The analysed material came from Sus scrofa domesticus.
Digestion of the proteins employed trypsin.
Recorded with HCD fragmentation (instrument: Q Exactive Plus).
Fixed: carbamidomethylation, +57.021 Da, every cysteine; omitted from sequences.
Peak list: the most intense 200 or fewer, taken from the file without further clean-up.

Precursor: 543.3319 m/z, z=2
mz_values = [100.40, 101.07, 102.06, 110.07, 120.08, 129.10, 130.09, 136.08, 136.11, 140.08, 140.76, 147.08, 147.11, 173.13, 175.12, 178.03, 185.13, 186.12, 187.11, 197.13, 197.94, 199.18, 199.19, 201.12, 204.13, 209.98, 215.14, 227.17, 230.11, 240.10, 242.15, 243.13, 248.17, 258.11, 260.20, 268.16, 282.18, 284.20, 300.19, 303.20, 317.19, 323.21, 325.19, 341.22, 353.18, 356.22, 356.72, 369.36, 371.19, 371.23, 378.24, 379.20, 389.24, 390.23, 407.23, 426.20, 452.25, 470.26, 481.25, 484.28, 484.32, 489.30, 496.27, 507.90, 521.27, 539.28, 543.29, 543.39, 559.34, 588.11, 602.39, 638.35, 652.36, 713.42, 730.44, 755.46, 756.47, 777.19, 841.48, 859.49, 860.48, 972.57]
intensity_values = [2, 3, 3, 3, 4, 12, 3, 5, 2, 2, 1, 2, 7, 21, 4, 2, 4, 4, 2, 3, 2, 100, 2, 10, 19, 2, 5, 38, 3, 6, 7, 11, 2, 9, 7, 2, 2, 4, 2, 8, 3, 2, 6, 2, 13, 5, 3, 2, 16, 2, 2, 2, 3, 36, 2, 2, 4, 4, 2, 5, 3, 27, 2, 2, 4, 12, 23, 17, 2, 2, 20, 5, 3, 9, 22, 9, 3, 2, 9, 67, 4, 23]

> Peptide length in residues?
It contains 10 residues.

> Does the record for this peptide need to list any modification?
No modification to report.

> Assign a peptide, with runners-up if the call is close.
ILEQIVSVGK, 99%

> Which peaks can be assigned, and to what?
mz,ion
101.07,Q immonium
102.06,E immonium
129.10,y1-H2O+
130.09,y1-NH3+
147.11,y1+
186.12,y2-H2O+
187.11,y2-NH3+
199.18,a2+
204.13,y2+
215.14,int(LE-CO)
227.17,b2+
230.11,int(EQ-CO)
240.10,int(EQ-H2O)
242.15,int(QI)
243.13,int(LE)
258.11,int(EQ)
282.18,int(IVS-H2O)
300.19,int(IVS)
303.20,y3+
341.22,int(QIV)
353.18,int(LEQ-H2O)
356.22,b3+
371.19,int(LEQ)
390.23,y4+
470.26,int(EQIV)
484.28,b4+
489.30,y5+
602.39,y6+
713.42,y7-NH3+
730.44,y7+
841.48,y8-H2O+
859.49,y8+
860.48,y8+ iso1
972.57,y9+

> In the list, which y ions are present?
y1, y2, y3, y4, y5, y6, y7, y8 and y9.

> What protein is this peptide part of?
Glutamate receptor (A0A480ECV5), residues 221 to 230; it is shared, with other genes numbering 9.

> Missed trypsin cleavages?
No site was missed.

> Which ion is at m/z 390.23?
m/z 390.23 is identified as y4+, representing the last 4 residues (SVGK), charge 1+.